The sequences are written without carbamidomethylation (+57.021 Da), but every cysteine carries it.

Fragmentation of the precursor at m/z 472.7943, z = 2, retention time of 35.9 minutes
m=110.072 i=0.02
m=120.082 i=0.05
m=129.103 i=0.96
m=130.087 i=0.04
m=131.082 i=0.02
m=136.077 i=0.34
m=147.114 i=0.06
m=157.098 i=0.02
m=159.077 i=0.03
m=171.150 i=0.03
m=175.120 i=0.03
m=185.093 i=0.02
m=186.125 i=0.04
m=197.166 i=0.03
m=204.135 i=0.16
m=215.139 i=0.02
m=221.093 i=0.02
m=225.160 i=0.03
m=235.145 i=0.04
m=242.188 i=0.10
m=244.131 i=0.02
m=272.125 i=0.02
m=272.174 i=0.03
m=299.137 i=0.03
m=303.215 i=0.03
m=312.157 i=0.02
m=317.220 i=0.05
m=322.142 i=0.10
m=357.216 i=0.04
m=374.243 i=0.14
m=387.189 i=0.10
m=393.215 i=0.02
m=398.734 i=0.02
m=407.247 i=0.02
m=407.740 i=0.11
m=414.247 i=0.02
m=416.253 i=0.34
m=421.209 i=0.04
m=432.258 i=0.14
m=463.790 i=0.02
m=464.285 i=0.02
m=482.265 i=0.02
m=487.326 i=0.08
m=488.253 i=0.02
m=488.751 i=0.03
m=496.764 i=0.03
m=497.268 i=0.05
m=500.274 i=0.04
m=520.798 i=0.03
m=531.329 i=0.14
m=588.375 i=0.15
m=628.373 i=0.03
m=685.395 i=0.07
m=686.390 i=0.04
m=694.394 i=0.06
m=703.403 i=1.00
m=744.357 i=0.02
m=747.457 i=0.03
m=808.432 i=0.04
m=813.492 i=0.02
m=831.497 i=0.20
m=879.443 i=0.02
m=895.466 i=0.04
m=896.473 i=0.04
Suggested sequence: LKDTLGIGK [50%]; alternatively LKDTLGLGK [50%]
Measured neutral mass: 943.574 Da
Interpreted peaks under the best match: y1-H2O at 129.103, y1-NH3 at 130.087, y1 at 147.114, y2-H2O at 186.125, y2 at 204.135, int. TL at 215.139, b2-NH3 at 225.160, b2 at 242.188, int. KD at 244.131, y3 at 317.220, b3 at 357.216, y4 at 374.243, int. DTLG at 387.189, y8-H2O++ at 407.247, y8-NH3++ at 407.740, y8++ at 416.253, precursor-H2O++ at 463.790, precursor-NH3++ at 464.285, y5 at 487.326, y6 at 588.375, b6 at 628.373, y7-H2O at 685.395, y7 at 703.403, y8-H2O at 813.492, y8 at 831.497
Probable second peptide in the scan: TGYVPSNYVERK, 3+, precursor 471.58. Ions: b2 at 159.077, y2 at 303.215, b3 at 322.142, b4 at 421.209, y3 at 432.258, y4 at 531.329, y5 at 694.394, y6 at 808.432, y7 at 895.466

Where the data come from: Sample: Homo sapiens. The experiment used HCD for fragmentation.